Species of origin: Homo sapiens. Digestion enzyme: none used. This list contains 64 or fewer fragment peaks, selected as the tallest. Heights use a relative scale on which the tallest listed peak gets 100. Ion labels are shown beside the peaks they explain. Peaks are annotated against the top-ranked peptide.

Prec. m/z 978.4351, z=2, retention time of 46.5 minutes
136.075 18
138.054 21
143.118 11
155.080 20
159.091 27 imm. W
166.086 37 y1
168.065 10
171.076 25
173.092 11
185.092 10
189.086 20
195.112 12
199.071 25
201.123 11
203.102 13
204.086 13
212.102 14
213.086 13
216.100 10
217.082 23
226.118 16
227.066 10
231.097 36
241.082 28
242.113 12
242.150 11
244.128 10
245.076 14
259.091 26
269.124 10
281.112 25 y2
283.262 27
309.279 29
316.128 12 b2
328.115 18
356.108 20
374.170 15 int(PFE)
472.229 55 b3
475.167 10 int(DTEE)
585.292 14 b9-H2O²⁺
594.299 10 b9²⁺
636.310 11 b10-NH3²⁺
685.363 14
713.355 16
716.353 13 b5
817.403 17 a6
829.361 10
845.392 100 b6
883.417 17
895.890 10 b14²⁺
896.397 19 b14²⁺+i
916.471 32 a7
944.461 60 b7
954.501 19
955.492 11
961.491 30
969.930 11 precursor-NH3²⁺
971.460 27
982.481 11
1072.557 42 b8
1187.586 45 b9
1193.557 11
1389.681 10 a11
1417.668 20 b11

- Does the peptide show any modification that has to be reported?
  The answer is no.

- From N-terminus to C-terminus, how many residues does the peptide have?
  The peptide is 15 residues long.

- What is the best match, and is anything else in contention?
  WERPFEVKDTEEEDF - high, 99%